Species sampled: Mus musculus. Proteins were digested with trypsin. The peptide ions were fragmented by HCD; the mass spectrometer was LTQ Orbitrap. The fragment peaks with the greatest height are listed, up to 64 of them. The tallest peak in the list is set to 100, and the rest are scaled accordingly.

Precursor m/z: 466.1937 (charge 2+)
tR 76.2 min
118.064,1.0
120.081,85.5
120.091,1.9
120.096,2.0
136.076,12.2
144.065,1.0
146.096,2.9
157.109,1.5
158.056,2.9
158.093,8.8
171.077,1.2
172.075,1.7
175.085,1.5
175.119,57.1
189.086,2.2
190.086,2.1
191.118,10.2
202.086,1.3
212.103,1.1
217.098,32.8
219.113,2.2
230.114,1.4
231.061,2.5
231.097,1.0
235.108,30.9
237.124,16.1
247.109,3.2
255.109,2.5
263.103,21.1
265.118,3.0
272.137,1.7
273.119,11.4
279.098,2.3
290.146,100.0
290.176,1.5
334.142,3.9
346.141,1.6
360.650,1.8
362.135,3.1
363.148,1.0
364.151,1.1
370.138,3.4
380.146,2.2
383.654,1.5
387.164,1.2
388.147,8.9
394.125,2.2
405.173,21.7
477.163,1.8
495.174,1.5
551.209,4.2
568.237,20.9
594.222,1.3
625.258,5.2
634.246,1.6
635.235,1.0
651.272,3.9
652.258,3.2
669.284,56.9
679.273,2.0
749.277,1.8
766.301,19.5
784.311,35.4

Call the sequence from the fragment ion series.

Precursor m/z 466.1937, charge 2+, neutral mass 930.373 Da.

From the C-terminus, the y series, with water plus one proton (19.018) as its origin:
y1 175.119: +156.101 = R
y2 290.146: +115.027 = D
y3 405.173: +115.027 = D
y4 568.237: +163.064 = Y
y5 669.284: +101.047 = T
y6 784.311: +115.027 = D
Delta (MH+ - last y): 147.07 = F

b series read N-terminus first; origin at a proton (1.007):
b2 263.103: +262.096 = a gap that could be D + F, or M + M
b3 364.151: +101.048 = T

Result: FDTYDDR, 930.372 Da (calculated).

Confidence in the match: 99%
Assigned peaks: immonium F 120.08; immonium Y 136.08; y1-H2O+ 157.11; y1-NH3+ 158.09; y1+ 175.12; internal DD 231.06; a2+ 235.11; internal TY-CO 237.12; internal TY-H2O 247.11; b2+ 263.10; internal TY 265.12; y2-H2O+ 272.14; y2-NH3+ 273.12; internal YD 279.10; y2+ 290.15; b3-H2O+ 346.14; internal DTY-H2O 362.14; b3+ 364.15; internal DTY 380.15; y6-H2O++ 383.65; y3-H2O+ 387.16; y3-NH3+ 388.15; internal YDD 394.13; y3+ 405.17; internal DTYD 495.17; y4-NH3+ 551.21; y4+ 568.24; y5-H2O+ 651.27; y5-NH3+ 652.26; y5+ 669.28; y6-H2O+ 766.30; y6+ 784.31